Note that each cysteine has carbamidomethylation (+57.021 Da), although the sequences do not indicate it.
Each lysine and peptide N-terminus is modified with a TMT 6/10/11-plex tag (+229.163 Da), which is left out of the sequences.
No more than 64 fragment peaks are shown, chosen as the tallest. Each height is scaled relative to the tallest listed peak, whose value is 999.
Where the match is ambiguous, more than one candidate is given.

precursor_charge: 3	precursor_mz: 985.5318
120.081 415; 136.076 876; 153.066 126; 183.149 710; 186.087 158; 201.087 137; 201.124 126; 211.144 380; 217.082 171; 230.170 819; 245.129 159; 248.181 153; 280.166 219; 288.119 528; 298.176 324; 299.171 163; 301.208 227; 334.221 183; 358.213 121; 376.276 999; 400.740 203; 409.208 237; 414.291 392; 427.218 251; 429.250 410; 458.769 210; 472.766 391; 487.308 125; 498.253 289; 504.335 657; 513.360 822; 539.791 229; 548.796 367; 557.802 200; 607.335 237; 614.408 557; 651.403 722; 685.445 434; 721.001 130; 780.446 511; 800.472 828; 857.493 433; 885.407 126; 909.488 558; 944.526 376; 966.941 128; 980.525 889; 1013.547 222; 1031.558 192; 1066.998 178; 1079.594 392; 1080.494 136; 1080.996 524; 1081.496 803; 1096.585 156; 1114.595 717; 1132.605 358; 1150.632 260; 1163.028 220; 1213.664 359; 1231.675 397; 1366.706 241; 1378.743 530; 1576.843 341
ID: ALVTADGSSTVFPISEAVAEEFQK
Probability: 99%
Alternative assignments: nothing close
Calculated mass: 2953.5690 Da
Matched intensity: 72%
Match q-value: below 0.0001
Protein: Protein SphX (sphX, P39665)
Residues: 35-58
Organism: Synechococcus elongatus
Order not fixed by the main ion series: P13-I14, S15-E16
Peak identities:
- 120.081: imm. F
- 183.149: internal PI-CO
- 201.087: internal EA
- 201.124: internal VT
- 211.144: internal PI
- 217.082: internal SE
- 230.170: whole tag
- 245.129: internal FP
- 280.166: internal PIS-H2O
- 288.119: internal TAD
- 298.176: internal PIS
- 301.208: b1
- 358.213: internal FPI
- 376.276: y1
- 414.291: b2
- 427.218: internal PISE
- 487.308: y2-NH3
- 498.253: internal PISEA
- 504.335: y2
- 513.360: b3
- 614.408: b4
- 651.403: y3
- 685.445: b5
- 780.446: y4
- 800.472: b6
- 857.493: b7
- 909.488: y5
- 944.526: b8
- 980.525: y6
- 1013.547: b9-H2O
- 1031.558: b9
- 1079.594: y7
- 1114.595: b10-H2O
- 1132.605: b10
- 1150.632: y8
- 1213.664: b11-H2O
- 1231.675: b11
- 1366.706: y10
- 1378.743: b12
- 1576.843: y12

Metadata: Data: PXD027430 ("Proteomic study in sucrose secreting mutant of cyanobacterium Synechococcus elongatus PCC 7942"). Material from Synechococcus elongatus PCC 7942 = FACHB-805 was analysed. Experimental condition: strain: PCC 7942. The peptides come from proteins digested with trypsin. Mass spectrometer used: Q Exactive HF.